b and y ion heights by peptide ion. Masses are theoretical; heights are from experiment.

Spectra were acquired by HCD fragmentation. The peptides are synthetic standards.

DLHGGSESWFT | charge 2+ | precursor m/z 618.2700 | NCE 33
120.066   49 y1
229.118   2 b2
267.134   100 y2
348.651   3 b7(2+)
366.177   60 b3
392.167   3 b8(2+)
423.199   18 b4
480.220   16 b5
485.207   6 b9(2+)
567.252   17 b6
696.295   45 b7
783.327   86 b8
969.406   41 b9
1116.474   4 b10

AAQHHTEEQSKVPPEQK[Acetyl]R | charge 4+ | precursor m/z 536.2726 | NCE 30
143.081   7 b2
323.656   2 b6(2+)
345.224   3 y2
350.193   9 y5(2+)
388.178   4 b7(2+)
398.719   100 y6(2+)
408.199   2 b4
448.253   4 y7(2+)
449.553   9 b12(3+)
452.699   4 b8(2+)
473.283   8 y3
481.904   11 b13(3+)
514.255   3 b14(3+)
516.728   7 b9(2+)
545.258   5 b5
555.817   1 y9(2+)
557.269   2 b15(3+)
560.244   7 b10(2+)
578.964   2 y14(3+)
602.326   6 y4
619.846   3 y10(2+)
624.292   15 b11(2+)
624.650   5 y15(3+)
646.306   3 b6
667.336   3 y16(3+)
673.826   20 b12(2+)
684.367   4 y11(2+)
691.015   3 y17(3+)
699.378   33 y5
748.889   2 y12(2+)
775.348   2 b7
796.431   46 y6
867.942   2 y14(2+)
895.500   3 y7
904.391   3 b8
1032.449   4 b9
1119.481   3 b10

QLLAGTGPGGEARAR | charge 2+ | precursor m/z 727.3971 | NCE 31
175.119   61 y1
242.150   100 b2
246.156   17 y2
355.234   72 b3
407.220   11 y8(2+)
426.271   17 b4
435.731   17 y9(2+)
473.294   61 y4
486.254   17 y10(2+)
514.765   11 y11(2+)
550.284   39 y12(2+)
584.340   6 b6
606.826   89 y13(2+)
663.368   28 y14(2+)
813.433   33 y8
870.454   33 y9
971.502   17 y10
1028.523   50 y11
1099.560   44 y12
1208.638   11 b13
1279.675   22 b14

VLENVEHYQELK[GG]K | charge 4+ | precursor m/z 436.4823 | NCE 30
147.113   47 y1
213.160   56 b2
342.202   5 b3
389.251   63 y2
456.245   7 b4
502.335   24 y3
530.283   49 y7(2+)
555.314   4 b5
594.804   40 y8(2+)
631.377   27 y4
644.338   46 y9(2+)
701.360   100 y10(2+)
759.436   21 y5
765.881   76 y11(2+)
922.499   38 y6
1059.558   14 y7
1188.601   9 y8

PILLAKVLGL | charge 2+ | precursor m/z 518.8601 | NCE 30
132.102   6 y1
189.123   13 y2
211.144   100 b2
302.207   5 y3
324.228   41 b3
368.260   3 b7(2+)
401.276   3 y4
424.802   6 b8(2+)
437.312   10 b4
453.313   2 b9(2+)
508.349   8 b5
529.371   15 y5
600.408   35 y6
636.444   6 b6
713.492   37 y7
735.513   9 b7
826.576   75 y8
848.597   7 b8
905.618   2 b9
939.660   12 y9

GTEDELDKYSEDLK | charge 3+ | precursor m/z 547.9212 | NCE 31
147.113   34 y1
159.076   40 b2
260.197   85 y2
375.224   10 y3
377.685   1 y6(2+)
403.146   2 b4
441.732   6 y7(2+)
499.245   10 y8(2+)
504.266   5 y4
555.787   15 y9(2+)
591.298   29 y5
620.309   22 y10(2+)
677.822   66 y11(2+)
742.344   100 y12(2+)
754.362   32 y6
882.457   11 y7
997.484   16 y8
1110.568   5 y9

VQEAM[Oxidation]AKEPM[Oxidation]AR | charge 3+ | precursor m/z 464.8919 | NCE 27
175.119   1 y1
228.134   20 b2
245.626   2 y4(2+)
357.177   2 b3
374.195   1 y6(2+)
409.713   3 y7(2+)
483.231   7 y8(2+)
490.244   13 y4
518.749   20 y9(2+)
574.260   19 b10(2+)
583.271   100 y10(2+)
619.287   9 y5
647.300   46 y11(2+)
747.382   4 y6
818.419   4 y7

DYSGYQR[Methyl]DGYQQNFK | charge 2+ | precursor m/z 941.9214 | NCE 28
147.113   15 y1
279.098   12 b2
294.181   32 y2
408.224   28 y3
536.283   15 y4
586.214   4 b5
664.341   4 y5
738.313   5 b12(2+)
759.360   10 y12(2+)
795.334   5 b13(2+)
802.876   18 y13(2+)
868.869   20 b14(2+)
884.426   100 y7
999.417   37 b8
1056.438   5 b9
1169.570   3 y9
1219.501   23 b10
1347.560   32 b11
1475.619   19 b12
1589.661   17 b13

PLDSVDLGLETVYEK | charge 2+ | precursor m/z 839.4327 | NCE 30
147.113   21 y1
211.144   46 b2
276.155   12 y2
326.171   97 b3
413.203   42 b4
439.219   57 y3
512.271   17 b5
538.287   14 y4
627.298   52 b6
639.335   30 y5
740.383   16 b7
768.377   28 y6
797.404   13 b8
881.461   18 y7
910.488   7 b9
938.483   99 y8
1039.531   8 b10
1051.567   48 y9
1166.594   100 y10
1265.662   22 y11
1352.694   24 y12
1467.721   62 y13
1580.805   14 y14

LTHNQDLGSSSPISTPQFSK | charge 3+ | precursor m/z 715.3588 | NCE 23
234.145   4 y2
381.213   4 y3
397.706   1 y7(2+)
411.709   2 b7(2+)
440.220   3 b8(2+)
483.736   7 b9(2+)
502.774   100 y9(2+)
527.252   5 b10(2+)
546.290   14 y10(2+)
570.768   13 b11(2+)
606.325   22 y5
619.294   5 b12(2+)
633.322   2 y12(2+)
661.833   5 y13(2+)
675.836   7 b13(2+)
707.372   12 y6
719.352   4 b14(2+)
769.876   2 b15(2+)
794.404   39 y7
822.410   8 b7
879.432   6 b8
907.488   12 y8
966.464   9 b9
1004.541   82 y9
1053.496   6 b10
1091.573   8 y10
1140.528   27 b11
1178.605   2 y11

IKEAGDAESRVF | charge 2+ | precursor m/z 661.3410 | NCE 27
166.086   1 y1
242.186   27 b2
371.229   18 b3
421.256   2 y3
442.266   6 b4
499.287   2 b5
508.288   12 y4
529.267   7 b10(2+)
578.801   15 b11(2+)
604.799   65 y11(2+)
614.314   8 b6
637.330   6 y5
685.352   2 b7
708.367   21 y6
814.394   4 b8
823.394   8 y7
880.416   34 y8
951.453   45 y9
1080.496   100 y10
1208.591   2 y11

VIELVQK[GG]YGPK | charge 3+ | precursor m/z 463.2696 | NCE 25
147.113   3 y1
213.160   59 b2
244.166   20 y2
301.187   44 y3
342.202   31 b3
353.698   4 y5(2+)
417.727   14 y6(2+)
455.286   23 b4
464.250   52 y4
467.261   42 y7(2+)
523.803   36 y8(2+)
554.355   9 b5
588.325   100 y9(2+)
644.867   74 y10(2+)
682.413   3 b6
706.388   52 y5
834.447   71 y6
924.551   2 b7
933.515   43 y7
1046.599   15 y8
1175.642   1 y9